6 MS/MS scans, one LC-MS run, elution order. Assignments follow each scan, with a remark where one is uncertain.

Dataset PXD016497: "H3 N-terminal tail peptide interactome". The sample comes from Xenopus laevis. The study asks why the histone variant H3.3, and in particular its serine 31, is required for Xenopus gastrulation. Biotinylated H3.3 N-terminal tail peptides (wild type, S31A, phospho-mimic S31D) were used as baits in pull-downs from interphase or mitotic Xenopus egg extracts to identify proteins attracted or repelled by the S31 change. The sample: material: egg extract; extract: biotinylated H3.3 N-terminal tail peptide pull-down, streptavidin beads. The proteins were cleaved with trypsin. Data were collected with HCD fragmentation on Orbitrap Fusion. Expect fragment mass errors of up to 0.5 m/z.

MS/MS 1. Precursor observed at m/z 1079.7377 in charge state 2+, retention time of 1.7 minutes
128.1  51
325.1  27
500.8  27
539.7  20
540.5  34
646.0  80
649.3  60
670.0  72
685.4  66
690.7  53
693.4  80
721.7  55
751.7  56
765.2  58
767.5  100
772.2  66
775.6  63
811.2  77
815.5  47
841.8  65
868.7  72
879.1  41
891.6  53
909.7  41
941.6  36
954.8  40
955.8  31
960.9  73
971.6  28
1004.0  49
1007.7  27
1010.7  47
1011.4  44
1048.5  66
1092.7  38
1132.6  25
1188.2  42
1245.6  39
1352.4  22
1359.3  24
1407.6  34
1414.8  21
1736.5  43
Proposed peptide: no confident match

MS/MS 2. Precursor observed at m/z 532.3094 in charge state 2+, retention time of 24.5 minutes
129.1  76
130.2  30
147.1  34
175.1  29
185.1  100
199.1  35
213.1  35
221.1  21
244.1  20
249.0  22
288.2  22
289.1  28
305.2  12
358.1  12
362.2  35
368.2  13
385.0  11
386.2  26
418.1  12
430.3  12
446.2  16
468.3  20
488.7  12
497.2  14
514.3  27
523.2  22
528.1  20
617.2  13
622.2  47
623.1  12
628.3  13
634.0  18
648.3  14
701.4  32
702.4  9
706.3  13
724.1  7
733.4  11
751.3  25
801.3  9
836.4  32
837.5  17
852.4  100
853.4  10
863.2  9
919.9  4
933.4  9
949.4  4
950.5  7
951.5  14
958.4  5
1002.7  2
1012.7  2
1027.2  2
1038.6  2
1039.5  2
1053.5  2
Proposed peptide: unknown

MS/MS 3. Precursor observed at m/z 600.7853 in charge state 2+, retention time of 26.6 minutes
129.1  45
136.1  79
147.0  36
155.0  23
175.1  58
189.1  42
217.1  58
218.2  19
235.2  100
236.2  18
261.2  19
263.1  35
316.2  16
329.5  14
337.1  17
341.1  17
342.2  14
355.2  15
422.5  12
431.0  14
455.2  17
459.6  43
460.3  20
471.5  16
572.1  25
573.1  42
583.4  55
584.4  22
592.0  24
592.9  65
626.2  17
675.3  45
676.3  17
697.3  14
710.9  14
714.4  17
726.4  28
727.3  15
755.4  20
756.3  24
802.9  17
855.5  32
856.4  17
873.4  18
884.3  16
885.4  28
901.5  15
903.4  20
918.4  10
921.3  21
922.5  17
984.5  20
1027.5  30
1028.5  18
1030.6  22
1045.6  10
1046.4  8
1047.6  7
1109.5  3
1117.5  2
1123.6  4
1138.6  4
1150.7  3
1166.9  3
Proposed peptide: unassigned

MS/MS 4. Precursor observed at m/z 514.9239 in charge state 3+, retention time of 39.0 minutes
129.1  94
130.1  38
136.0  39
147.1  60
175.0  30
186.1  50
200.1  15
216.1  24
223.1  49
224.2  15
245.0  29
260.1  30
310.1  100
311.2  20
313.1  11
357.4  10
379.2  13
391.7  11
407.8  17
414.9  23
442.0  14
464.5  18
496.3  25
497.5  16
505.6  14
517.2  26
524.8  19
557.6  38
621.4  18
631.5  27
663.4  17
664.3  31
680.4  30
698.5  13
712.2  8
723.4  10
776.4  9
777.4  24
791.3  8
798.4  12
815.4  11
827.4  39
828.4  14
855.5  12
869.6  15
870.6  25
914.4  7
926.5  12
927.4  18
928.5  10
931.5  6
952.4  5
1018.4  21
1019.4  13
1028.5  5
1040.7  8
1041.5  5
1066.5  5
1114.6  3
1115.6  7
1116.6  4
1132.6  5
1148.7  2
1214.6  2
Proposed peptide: unassigned

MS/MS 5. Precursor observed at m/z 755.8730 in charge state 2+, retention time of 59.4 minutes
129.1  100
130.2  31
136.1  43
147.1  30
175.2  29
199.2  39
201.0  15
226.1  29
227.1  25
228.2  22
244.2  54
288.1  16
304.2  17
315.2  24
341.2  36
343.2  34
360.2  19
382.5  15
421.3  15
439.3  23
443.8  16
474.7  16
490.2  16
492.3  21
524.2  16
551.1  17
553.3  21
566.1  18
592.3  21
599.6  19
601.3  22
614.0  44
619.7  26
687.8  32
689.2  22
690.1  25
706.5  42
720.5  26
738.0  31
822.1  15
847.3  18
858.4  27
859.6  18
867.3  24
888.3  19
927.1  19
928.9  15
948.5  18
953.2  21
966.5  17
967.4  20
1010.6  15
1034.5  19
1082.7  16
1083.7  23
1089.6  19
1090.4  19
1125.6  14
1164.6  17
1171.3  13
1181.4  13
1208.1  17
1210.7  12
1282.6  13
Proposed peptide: no reliable match

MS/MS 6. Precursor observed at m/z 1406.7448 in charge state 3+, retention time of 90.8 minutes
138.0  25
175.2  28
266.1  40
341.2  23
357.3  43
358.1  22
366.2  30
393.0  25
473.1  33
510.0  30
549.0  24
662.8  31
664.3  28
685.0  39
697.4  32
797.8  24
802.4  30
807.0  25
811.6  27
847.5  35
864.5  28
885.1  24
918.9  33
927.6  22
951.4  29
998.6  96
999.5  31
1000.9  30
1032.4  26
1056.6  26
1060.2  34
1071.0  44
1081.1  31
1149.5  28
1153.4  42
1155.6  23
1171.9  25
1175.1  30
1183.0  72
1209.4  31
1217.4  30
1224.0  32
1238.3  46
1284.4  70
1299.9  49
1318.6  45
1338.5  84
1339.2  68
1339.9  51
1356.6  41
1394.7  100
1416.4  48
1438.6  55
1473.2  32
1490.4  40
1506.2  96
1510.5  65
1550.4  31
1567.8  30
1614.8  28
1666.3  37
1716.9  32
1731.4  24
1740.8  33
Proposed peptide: unidentified